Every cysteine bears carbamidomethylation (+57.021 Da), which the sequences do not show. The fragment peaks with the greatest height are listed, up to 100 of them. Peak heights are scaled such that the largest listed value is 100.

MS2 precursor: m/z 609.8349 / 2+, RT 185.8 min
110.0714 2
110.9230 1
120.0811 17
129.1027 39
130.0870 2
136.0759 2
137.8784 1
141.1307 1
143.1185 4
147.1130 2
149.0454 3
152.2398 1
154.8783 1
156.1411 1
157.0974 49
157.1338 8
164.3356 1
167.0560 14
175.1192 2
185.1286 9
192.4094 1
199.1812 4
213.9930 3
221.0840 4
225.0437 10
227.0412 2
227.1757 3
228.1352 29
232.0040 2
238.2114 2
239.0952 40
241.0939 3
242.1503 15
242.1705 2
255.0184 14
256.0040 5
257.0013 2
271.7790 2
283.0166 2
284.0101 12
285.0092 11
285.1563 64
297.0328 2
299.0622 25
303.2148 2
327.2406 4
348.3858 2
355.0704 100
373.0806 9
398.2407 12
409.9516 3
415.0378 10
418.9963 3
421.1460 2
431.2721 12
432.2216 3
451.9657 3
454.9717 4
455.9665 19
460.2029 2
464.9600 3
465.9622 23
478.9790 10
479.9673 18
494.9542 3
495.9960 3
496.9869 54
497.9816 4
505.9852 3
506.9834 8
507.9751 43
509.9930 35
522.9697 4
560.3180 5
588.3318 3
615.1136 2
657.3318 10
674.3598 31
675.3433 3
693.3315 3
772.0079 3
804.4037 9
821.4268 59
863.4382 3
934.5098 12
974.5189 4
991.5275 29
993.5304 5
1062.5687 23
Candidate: [+43.0058]-LAGLFNEQRK
Assignment confidence: firm
Modified residues: carbamylation on the N-terminus; Error: +2.9 ppm; Backbone bonds with an ion: 9 of 9; Organism: Homo sapiens
Fragment assignments:
120.08,imm F
129.10,a1
130.09,y1-NH3
147.11,y1
157.10,b1
228.14,b2
242.15,internal-AGL
285.16,b3
303.21,y2
398.24,b4
431.27,y3
432.22,internal-GLFN
560.32,y4
657.33,y5-NH3
674.36,y5
804.40,y6-NH3
821.43,y6
934.51,y7
991.53,y8
1062.57,y9

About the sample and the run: Sample source (organism): Homo sapiens. Recorded for this sample: strain: HEK293T; material: cells; method: Q Exactive, data-dependent MS/MS. Protease for the digest: trypsin. Spectra were acquired by HCD fragmentation.